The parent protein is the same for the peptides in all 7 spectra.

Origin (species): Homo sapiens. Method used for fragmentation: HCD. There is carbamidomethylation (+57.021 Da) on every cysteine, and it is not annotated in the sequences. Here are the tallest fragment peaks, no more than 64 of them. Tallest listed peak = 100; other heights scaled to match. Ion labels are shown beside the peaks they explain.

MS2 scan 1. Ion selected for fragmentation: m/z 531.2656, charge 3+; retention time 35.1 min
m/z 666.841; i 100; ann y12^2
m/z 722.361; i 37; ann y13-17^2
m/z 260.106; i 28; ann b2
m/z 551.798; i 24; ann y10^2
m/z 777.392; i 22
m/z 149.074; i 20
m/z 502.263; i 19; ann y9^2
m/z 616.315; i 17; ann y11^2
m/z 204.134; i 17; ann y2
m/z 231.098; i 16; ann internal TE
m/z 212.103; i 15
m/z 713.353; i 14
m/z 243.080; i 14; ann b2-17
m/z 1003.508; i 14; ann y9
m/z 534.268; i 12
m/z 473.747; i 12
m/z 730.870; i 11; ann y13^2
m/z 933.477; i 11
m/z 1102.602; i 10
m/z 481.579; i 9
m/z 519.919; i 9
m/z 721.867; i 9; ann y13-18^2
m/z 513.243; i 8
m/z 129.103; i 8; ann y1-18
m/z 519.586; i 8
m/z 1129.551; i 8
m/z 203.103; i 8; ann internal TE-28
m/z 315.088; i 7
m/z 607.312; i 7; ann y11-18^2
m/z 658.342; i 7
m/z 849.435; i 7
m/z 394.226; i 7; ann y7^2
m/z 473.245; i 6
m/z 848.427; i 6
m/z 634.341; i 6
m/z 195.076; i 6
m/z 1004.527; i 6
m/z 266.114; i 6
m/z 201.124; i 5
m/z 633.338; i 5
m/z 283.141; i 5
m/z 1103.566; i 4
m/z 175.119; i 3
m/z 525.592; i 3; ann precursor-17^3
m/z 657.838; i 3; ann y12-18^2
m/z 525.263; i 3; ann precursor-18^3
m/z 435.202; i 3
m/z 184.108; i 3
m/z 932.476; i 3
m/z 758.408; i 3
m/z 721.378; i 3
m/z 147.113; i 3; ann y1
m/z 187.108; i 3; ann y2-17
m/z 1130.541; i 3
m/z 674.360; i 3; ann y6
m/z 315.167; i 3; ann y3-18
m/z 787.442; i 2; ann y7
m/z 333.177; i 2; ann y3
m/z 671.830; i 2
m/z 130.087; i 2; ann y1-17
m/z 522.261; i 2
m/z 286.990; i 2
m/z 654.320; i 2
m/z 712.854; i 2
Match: MQTEVSELRGQEGK - near certain

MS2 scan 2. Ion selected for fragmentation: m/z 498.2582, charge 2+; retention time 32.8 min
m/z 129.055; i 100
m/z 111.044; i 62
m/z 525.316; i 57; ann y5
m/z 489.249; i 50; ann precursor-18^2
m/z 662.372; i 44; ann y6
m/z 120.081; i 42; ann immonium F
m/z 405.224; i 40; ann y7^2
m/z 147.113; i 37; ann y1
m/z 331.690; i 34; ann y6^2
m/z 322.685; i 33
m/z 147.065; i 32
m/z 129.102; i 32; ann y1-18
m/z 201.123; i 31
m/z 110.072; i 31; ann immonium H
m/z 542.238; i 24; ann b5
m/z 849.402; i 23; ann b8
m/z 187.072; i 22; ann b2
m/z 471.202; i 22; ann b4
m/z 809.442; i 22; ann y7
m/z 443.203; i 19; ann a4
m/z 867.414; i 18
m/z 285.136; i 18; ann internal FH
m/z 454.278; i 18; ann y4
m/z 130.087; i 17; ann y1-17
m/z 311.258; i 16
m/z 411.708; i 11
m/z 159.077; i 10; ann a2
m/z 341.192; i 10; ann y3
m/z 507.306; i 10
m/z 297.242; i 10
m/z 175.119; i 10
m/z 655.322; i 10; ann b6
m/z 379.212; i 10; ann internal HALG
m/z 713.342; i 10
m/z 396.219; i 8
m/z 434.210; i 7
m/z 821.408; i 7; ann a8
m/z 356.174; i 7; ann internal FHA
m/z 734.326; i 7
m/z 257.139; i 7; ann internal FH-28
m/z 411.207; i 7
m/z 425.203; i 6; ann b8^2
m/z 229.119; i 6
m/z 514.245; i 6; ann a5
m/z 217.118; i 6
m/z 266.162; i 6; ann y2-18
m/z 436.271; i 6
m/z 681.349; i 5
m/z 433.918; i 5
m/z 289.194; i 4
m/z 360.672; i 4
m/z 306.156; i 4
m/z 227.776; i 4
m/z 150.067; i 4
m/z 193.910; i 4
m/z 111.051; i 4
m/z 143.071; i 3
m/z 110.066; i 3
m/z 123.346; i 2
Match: GEFHALGHK - near certain

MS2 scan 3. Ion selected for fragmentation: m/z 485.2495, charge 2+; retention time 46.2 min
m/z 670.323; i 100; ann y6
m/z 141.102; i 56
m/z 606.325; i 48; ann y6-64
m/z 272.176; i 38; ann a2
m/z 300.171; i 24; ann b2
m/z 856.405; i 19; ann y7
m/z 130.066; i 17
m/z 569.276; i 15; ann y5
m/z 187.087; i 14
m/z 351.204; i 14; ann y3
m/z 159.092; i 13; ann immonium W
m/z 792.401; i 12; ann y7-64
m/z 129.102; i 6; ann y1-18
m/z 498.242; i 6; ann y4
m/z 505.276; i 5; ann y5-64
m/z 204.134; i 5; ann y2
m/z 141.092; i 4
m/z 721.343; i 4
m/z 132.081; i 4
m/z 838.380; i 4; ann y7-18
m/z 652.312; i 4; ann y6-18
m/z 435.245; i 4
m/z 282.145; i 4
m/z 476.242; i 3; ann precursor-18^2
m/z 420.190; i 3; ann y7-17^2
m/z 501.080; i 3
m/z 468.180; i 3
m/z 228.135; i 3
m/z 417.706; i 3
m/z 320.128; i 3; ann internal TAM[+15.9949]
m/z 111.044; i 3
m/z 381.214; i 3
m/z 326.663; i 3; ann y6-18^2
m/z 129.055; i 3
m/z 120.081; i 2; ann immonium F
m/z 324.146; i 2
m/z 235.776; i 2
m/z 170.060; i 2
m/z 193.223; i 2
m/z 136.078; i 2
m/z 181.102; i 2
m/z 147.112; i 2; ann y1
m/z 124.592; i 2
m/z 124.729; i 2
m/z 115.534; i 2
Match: LWTAM[+15.9949]FGK - near certain

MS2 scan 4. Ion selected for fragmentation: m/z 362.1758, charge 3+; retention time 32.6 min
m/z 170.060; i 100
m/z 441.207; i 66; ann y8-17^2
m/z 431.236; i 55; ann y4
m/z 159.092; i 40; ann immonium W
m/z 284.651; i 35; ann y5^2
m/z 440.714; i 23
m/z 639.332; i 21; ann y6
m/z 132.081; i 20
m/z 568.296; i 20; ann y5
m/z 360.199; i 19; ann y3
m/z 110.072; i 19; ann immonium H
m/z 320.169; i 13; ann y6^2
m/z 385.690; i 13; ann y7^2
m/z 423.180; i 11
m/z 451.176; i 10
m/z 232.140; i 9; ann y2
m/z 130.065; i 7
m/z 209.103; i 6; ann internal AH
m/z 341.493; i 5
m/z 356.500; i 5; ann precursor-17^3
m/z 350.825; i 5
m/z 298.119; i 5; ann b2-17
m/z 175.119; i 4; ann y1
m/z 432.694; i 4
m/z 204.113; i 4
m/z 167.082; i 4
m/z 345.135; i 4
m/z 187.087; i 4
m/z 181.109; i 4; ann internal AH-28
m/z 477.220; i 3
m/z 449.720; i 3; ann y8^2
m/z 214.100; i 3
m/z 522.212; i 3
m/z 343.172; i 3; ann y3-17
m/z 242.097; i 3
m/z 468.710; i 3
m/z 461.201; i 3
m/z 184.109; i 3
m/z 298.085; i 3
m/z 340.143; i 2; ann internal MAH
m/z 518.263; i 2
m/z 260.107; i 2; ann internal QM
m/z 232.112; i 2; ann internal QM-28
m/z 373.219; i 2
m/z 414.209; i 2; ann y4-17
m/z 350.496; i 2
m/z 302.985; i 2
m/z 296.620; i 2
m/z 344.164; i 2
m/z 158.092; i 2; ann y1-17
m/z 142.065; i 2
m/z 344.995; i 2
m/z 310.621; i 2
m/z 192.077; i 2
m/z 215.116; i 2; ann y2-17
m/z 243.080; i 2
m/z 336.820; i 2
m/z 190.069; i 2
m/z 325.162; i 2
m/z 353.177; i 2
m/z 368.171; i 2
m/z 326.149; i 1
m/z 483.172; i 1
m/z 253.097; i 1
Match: WQMAHAQGR - near certain

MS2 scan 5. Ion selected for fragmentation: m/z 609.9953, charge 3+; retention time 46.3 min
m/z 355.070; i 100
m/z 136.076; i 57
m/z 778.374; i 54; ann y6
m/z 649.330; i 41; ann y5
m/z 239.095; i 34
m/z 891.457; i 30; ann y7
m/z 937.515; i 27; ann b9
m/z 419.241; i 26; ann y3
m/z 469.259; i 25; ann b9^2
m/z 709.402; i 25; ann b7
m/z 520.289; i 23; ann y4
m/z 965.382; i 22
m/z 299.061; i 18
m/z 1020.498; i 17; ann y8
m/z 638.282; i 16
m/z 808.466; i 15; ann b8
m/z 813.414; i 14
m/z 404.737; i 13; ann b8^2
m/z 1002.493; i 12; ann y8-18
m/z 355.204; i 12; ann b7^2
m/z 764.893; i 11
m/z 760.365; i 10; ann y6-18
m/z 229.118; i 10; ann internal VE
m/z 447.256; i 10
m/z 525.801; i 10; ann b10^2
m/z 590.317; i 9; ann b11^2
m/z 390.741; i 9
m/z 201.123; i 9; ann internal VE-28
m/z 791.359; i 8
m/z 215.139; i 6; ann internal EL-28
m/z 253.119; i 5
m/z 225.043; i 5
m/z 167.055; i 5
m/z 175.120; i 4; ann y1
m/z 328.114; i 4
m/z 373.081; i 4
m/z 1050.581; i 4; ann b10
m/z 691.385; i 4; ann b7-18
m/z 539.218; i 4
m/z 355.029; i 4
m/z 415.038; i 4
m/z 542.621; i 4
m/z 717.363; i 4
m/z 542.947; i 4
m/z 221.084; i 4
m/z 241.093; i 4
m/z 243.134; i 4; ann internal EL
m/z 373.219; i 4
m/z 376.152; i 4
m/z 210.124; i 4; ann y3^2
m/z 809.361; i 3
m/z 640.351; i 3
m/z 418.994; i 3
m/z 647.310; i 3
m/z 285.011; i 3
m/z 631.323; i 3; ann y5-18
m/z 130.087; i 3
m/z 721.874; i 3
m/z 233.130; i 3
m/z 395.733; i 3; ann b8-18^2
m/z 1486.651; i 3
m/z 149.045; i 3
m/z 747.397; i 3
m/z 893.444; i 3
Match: KAHSVSVVELEETPFR - near certain

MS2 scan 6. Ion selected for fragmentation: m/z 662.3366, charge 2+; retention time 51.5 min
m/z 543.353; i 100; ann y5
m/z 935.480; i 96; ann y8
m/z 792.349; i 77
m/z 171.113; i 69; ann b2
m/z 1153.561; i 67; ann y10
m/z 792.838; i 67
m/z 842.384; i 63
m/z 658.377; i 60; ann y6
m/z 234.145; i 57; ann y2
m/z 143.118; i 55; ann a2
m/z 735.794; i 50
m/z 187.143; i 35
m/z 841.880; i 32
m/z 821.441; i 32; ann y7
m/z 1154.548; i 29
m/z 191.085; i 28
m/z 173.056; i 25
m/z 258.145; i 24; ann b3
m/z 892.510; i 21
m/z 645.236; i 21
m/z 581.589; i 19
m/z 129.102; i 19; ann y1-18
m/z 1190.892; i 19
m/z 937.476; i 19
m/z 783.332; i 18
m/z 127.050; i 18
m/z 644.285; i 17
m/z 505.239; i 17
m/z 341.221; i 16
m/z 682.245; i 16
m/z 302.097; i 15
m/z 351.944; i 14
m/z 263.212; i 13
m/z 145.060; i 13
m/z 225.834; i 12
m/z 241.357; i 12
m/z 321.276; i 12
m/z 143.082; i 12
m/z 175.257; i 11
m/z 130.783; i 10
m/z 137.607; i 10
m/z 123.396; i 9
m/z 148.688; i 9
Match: VASMNYDPIVSK - near certain

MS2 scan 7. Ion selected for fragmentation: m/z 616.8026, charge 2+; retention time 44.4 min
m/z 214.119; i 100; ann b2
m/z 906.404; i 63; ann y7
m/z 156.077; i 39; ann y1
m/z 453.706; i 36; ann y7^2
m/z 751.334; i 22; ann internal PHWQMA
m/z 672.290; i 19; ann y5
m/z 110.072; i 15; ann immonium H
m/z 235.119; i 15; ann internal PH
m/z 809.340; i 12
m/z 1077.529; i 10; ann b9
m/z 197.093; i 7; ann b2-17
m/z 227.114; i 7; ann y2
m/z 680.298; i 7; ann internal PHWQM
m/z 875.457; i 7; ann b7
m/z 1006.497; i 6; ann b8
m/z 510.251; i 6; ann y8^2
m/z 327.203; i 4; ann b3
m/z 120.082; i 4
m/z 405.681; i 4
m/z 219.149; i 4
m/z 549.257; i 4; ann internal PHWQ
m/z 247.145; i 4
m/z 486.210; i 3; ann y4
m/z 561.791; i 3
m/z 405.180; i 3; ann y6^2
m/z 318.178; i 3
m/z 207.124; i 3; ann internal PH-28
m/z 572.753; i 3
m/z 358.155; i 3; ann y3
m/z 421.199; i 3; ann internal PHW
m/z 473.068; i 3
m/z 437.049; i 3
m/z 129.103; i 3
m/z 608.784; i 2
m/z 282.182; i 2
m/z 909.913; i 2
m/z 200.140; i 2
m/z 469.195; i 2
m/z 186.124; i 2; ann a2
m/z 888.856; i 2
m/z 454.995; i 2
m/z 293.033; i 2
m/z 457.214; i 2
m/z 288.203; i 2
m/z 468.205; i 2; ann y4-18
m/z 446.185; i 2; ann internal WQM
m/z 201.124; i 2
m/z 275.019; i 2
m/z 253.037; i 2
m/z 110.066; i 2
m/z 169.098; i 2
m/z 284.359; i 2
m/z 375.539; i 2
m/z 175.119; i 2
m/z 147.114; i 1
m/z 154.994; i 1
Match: VNIPHWQMAH - very likely

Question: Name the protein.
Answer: Apoptosis-inducing factor 3 (AIFM3, Q96NN9).

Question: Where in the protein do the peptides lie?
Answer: GEFHALGHK (100-108), KAHSVSVVELEETPFR (354-369), MQTEVSELRGQEGK (393-406), VNIPHWQMAH (481-490), WQMAHAQGR (486-494), LWTAMFGK (513-520), VASMNYDPIVSK (558-569).

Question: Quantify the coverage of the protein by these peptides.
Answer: Residues covered: 73; residues in the protein: 605; coverage: 12%.